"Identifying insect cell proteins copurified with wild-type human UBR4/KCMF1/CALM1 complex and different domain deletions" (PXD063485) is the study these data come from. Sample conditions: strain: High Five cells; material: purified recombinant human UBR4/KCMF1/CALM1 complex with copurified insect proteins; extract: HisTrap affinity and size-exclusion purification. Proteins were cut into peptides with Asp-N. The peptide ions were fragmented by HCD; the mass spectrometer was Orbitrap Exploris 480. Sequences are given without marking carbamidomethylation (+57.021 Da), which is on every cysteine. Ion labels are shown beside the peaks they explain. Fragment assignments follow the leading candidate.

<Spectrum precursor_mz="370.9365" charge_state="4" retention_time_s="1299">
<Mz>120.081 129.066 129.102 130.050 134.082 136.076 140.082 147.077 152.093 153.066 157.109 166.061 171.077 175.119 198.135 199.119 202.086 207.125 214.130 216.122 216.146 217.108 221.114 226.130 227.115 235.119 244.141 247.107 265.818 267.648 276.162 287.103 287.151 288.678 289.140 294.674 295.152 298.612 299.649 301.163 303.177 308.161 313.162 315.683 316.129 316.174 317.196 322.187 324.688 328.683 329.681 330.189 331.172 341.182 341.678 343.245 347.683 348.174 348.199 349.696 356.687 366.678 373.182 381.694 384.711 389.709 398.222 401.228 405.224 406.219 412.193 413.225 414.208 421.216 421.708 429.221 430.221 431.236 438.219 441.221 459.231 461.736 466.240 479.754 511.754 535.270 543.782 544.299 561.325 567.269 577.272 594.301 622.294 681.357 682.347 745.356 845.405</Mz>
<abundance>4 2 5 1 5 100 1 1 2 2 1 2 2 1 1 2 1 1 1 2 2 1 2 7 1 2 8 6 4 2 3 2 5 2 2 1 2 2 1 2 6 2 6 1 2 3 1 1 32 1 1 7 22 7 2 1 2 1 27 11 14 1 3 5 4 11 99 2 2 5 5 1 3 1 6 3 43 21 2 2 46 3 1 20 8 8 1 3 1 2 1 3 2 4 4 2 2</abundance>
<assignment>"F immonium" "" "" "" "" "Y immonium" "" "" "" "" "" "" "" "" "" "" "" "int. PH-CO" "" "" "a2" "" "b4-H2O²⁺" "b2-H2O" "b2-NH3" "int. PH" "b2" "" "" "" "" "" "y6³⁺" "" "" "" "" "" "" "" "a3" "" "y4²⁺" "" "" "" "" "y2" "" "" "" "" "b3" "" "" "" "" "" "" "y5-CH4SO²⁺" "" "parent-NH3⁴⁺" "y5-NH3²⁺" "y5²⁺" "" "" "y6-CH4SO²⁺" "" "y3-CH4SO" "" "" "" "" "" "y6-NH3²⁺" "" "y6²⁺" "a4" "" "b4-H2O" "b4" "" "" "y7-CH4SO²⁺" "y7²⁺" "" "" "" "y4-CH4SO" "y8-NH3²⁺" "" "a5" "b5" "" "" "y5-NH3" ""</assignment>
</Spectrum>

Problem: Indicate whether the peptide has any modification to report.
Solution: Yes; oxidation on M9.

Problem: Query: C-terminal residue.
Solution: F, that is, phenylalanine.

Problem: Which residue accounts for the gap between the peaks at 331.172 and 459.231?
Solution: The spacing of 128.059 matches glutamine (Q), whose residue mass is 128.059.

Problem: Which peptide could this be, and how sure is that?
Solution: RSSQYPHRM[+15.9949]RF
Confidence: confident

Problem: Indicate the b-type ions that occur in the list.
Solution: b2, b3, b4 and b5.